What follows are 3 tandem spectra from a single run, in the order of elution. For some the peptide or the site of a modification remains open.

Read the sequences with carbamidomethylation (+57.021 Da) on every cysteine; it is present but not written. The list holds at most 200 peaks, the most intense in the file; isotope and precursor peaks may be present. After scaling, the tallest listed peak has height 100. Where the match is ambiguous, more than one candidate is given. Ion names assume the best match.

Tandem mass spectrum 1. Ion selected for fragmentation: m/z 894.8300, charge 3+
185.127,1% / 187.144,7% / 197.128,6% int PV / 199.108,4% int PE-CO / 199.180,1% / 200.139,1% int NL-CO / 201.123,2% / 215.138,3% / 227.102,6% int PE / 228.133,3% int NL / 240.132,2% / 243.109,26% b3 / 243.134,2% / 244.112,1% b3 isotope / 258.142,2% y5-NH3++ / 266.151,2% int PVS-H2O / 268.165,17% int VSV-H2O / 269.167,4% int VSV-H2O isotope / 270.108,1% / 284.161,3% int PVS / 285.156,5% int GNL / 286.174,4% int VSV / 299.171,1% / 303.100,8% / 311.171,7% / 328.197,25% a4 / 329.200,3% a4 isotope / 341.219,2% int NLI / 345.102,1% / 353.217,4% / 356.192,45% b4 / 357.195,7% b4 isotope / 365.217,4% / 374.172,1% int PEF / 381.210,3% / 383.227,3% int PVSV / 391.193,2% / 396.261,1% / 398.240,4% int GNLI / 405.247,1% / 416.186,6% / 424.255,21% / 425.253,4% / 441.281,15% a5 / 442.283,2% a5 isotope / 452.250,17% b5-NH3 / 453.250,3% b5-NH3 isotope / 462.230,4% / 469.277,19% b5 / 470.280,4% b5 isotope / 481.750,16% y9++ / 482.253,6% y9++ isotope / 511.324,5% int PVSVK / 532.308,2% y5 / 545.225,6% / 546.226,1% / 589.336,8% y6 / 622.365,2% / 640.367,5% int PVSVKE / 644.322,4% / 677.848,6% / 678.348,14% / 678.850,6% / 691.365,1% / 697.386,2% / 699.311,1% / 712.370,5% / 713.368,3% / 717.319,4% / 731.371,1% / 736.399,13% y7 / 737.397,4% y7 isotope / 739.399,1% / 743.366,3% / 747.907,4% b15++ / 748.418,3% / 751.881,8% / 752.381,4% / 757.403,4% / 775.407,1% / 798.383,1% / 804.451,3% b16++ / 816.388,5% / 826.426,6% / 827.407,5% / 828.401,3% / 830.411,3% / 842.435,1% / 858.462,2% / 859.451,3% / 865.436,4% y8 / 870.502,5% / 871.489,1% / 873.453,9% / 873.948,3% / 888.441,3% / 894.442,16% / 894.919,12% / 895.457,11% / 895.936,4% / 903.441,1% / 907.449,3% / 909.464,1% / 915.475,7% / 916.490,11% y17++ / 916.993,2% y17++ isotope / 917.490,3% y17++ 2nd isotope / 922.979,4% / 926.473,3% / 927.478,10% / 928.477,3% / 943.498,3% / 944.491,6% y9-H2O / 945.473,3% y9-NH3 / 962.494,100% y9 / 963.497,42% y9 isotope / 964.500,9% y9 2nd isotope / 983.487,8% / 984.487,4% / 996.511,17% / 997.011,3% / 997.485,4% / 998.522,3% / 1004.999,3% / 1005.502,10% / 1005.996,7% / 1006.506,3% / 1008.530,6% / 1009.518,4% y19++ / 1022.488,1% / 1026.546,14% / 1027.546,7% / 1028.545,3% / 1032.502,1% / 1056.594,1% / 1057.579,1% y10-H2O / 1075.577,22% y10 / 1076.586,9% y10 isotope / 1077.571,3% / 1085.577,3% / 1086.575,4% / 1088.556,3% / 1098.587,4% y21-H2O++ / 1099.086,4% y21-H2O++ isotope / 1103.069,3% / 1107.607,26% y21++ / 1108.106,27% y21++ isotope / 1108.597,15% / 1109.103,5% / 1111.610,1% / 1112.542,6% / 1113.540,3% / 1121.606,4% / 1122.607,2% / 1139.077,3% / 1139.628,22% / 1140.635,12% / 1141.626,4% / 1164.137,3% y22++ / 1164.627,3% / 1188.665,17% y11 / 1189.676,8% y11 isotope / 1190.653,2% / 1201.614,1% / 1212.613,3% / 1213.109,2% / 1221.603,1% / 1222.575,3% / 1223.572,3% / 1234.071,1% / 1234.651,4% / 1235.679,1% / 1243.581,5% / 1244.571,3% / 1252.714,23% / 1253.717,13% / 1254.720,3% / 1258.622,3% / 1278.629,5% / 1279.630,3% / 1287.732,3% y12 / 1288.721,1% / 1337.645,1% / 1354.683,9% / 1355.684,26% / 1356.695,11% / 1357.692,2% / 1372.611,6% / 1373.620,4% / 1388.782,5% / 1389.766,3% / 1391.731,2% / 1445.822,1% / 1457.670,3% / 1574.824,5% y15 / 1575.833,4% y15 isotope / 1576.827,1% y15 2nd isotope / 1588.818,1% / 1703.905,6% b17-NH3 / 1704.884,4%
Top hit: AGNLIPVSVKEGDN(deam)VLLPEFGGTQVK (confidence 85%); or anything else (confidence 15%)
Error: +15.1 ppm
Order taken from the database: A1-N3, P6-V7, S8-V9, K10-E11, G12-N14, G22-K26

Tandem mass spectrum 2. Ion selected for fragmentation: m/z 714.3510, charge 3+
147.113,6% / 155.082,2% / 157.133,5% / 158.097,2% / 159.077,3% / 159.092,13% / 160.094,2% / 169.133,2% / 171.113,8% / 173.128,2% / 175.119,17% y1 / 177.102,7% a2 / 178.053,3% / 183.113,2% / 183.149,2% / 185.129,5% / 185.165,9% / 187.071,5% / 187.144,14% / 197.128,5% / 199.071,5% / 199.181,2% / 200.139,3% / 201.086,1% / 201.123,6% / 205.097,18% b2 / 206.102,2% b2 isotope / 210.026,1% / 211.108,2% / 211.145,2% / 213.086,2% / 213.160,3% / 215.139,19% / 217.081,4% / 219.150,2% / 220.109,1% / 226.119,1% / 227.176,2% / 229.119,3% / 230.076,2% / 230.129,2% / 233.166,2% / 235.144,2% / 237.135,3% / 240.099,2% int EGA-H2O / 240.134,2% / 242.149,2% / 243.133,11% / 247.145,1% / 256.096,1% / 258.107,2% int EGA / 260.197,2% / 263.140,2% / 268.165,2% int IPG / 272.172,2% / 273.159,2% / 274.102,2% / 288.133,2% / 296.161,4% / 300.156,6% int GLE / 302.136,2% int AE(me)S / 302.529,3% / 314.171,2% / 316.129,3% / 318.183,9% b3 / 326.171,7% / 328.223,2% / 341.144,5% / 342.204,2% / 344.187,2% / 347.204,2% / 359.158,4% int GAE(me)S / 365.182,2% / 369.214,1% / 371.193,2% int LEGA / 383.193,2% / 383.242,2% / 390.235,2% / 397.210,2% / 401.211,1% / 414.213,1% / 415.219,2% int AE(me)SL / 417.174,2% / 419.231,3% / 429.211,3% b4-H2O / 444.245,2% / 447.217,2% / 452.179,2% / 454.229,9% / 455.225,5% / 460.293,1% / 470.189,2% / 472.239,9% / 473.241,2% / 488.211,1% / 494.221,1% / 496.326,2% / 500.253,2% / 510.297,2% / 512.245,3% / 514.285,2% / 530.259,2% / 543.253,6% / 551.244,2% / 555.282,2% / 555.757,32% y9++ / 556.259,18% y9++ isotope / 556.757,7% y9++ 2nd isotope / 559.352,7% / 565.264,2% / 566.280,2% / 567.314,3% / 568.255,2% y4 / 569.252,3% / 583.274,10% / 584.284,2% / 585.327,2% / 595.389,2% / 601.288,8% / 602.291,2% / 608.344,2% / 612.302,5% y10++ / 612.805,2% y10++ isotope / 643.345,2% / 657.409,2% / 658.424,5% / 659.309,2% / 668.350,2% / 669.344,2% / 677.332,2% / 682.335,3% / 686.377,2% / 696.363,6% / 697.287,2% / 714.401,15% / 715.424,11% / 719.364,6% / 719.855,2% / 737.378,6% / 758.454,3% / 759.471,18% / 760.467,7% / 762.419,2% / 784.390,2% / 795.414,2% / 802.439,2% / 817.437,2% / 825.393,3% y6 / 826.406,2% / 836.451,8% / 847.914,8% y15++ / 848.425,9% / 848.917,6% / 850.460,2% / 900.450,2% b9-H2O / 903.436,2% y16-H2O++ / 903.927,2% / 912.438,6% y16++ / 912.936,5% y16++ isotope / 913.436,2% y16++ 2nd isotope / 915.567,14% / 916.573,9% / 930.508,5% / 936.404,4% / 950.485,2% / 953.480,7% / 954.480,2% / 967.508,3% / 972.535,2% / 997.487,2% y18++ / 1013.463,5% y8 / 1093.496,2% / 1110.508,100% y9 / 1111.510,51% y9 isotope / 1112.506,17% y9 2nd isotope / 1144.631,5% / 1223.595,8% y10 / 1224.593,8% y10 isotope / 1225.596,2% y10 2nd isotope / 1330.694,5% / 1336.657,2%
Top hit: FGLEGAE(me)SLIPGMKEMFDR (confidence 60%); or anything else (confidence 40%)

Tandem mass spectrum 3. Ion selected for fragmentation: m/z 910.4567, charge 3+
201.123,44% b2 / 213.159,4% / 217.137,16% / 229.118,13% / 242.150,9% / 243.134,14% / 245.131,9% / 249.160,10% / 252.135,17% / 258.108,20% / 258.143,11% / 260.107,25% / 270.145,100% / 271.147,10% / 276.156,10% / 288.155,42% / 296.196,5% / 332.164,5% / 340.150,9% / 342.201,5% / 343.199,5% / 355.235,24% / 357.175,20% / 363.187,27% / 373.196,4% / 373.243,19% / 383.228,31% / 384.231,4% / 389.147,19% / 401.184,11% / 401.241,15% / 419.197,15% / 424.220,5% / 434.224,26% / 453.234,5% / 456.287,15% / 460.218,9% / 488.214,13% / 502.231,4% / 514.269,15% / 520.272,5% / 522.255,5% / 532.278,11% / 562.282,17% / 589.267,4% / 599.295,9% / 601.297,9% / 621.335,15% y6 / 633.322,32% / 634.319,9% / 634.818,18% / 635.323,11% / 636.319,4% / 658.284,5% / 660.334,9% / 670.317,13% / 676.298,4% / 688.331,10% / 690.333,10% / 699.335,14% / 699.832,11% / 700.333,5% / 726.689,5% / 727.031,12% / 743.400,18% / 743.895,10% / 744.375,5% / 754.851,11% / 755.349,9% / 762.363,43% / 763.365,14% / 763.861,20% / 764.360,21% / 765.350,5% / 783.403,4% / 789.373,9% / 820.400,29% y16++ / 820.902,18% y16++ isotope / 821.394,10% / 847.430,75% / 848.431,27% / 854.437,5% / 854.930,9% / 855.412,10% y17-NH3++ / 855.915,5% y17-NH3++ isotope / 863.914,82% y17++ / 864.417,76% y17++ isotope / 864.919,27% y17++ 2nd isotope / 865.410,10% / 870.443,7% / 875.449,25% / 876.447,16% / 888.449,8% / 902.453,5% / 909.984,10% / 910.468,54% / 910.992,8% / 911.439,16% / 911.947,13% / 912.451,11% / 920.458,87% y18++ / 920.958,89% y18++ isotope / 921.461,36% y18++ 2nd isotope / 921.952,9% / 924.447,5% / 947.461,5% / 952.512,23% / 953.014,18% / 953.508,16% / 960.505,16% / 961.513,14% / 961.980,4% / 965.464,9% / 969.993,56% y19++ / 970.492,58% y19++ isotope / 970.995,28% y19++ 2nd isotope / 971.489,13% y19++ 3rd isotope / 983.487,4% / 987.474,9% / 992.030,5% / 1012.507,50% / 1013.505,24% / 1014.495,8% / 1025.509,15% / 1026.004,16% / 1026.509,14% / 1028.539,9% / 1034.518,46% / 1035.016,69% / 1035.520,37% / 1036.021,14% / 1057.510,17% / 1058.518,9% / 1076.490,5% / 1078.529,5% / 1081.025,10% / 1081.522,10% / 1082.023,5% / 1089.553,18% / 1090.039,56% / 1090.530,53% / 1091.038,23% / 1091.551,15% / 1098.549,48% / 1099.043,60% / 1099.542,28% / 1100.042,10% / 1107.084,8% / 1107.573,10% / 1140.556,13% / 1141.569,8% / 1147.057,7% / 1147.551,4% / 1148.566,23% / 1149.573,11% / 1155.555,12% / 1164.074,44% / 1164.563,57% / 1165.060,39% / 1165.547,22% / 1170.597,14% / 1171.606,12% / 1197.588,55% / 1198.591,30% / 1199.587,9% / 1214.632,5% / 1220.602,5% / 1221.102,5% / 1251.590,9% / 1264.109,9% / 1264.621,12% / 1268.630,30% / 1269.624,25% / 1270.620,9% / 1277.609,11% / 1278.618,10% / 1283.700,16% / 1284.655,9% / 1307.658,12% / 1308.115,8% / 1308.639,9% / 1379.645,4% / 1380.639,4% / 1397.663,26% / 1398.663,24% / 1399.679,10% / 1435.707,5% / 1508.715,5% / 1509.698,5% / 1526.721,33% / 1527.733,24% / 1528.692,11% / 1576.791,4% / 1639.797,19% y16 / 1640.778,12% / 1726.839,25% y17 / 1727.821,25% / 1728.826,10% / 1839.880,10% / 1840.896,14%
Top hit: SLEAQ(deam)FLVLSGKTSSSNDIEGKSSDK with an M+1 precursor (confidence 30%); or SLEAQFLVLSGKTSSSNDIEGKSSDK with an M+2 precursor (confidence 5%); or anything else (confidence 65%)
A deamidated peptide is hard to tell from a heavier isotope of the unmodified one.

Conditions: The proteins had been digested by trypsin. Measurements were performed with Q Exactive HF as the instrument.